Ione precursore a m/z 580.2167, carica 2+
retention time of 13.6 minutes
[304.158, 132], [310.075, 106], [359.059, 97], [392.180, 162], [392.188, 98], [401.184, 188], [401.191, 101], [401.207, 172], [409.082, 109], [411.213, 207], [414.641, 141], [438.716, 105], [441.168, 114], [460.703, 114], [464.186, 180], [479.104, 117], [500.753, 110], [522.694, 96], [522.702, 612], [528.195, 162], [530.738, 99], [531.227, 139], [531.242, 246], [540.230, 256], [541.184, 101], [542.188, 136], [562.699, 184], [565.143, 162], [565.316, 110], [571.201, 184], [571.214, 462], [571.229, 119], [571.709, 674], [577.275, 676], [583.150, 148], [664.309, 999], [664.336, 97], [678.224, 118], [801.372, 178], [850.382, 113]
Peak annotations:
304.158	y2
464.186	y3
577.275	y4
664.309	y5
801.372	y6
401.191	y6 2+
522.702	y7 2+
359.059	b2
583.150	b4
392.180	y6-H2O 2+
565.143	b4-H2O
678.224	b5-H2O
531.227	p-H3PO4 2+
571.214	p-H2O 2+
571.709	p-NH3 2+
Putative peptide: DY(ph)HSLC(cam)ER
Assignment confidence: very strong, 99%
Modifications: phosphorylation on Y2 and carbamidomethylation on C6; Backbone bonds with an ion: 6 of 7; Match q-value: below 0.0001; From protein: G protein-coupled receptor kinase 6 (GRK6, P43250); Position in protein: 52-59; Species: Homo sapiens

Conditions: This sample is of Homo sapiens origin. The sample: strain: HEK293T; material: cell lysate; extract: TiO2 phosphopeptide enrichment. Protein cleavage by trypsin.